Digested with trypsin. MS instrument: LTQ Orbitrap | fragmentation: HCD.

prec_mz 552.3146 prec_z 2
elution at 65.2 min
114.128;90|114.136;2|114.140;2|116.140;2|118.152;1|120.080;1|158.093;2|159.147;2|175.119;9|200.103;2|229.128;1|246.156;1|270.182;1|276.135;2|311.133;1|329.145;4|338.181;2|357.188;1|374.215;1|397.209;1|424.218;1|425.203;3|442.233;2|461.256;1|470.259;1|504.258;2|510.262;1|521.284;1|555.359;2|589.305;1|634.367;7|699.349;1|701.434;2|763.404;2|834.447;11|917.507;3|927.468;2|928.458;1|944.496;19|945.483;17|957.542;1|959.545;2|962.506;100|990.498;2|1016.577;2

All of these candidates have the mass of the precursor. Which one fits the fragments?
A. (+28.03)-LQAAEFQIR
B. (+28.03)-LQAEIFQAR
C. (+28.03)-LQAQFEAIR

Final answer: B, (+28.03)-LQAEIFQAR. Tally of matched b and y ions: 5 for A, 10 for B and 5 for C.

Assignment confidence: probable
Annotated peaks: 114.128 (a1); 120.080 (immonium F); 158.093 (y1-NH3); 175.119 (y1); 200.103 (int. QA); 229.128 (y2-NH3); 246.156 (y2); 270.182 (b2); 276.135 (int. FQ); 311.133 (int. QAE-H2O); 329.145 (int. QAE); 357.188 (y3-NH3); 374.215 (y3); 442.233 (int. QAEI); 470.259 (b4); 504.258 (y4-NH3); 521.284 (y4); 634.367 (y5); 763.404 (y6); 834.447 (y7); 944.496 (y8-H2O); 945.483 (y8-NH3); 962.506 (y8)